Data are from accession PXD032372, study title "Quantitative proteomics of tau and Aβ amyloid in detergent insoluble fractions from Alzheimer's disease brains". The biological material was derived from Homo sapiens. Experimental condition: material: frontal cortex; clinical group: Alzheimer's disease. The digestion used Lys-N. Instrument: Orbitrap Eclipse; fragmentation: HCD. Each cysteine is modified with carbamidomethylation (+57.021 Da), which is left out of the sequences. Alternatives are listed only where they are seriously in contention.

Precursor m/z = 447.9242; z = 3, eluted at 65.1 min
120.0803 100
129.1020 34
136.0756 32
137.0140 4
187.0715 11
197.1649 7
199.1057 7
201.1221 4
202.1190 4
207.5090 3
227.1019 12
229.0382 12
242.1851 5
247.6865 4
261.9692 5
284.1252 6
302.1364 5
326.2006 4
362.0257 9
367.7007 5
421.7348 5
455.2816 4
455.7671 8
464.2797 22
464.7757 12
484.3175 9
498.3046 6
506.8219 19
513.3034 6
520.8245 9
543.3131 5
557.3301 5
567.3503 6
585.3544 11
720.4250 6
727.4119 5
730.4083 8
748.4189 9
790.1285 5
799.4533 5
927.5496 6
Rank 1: KIEIKLSDIPEG
Confidence in the match: good
Also possible: none found
Modifications: none
Chemical formula: C60H104N14O20
Calculated mass: 1340.7551 Da
Intensity explained: 19%
Bond coverage: 4 of 11
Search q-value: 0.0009
Order not fixed by the main ion series: K1-I2, E3-I4, K5-D8, P10-G12
Peaks accounted for:
120.0803 100 unknown
129.1020 34 unknown
136.0756 32 unknown
137.0140 4 unknown
187.0715 11 y2-H2O
197.1649 7 unknown
199.1057 7 unknown
201.1221 4 unknown
202.1190 4 unknown
207.5090 3 unknown
227.1019 12 unknown
229.0382 12 unknown
242.1851 5 b2
247.6865 4 unknown
261.9692 5 unknown
284.1252 6 y3-H2O
302.1364 5 y3
326.2006 4 unknown
362.0257 9 unknown
367.7007 5 unknown
421.7348 5 unknown
455.2816 4 b8-H2O++
455.7671 8 b8-NH3++
464.2797 22 b8++
464.7757 12 unknown
484.3175 9 b4
498.3046 6 unknown
506.8219 19 unknown
513.3034 6 unknown
520.8245 9 b9++
543.3131 5 unknown
557.3301 5 unknown
567.3503 6 unknown
585.3544 11 unknown
720.4250 6 unknown
727.4119 5 unknown
730.4083 8 unknown
748.4189 9 unknown
790.1285 5 unknown
799.4533 5 unknown
927.5496 6 b8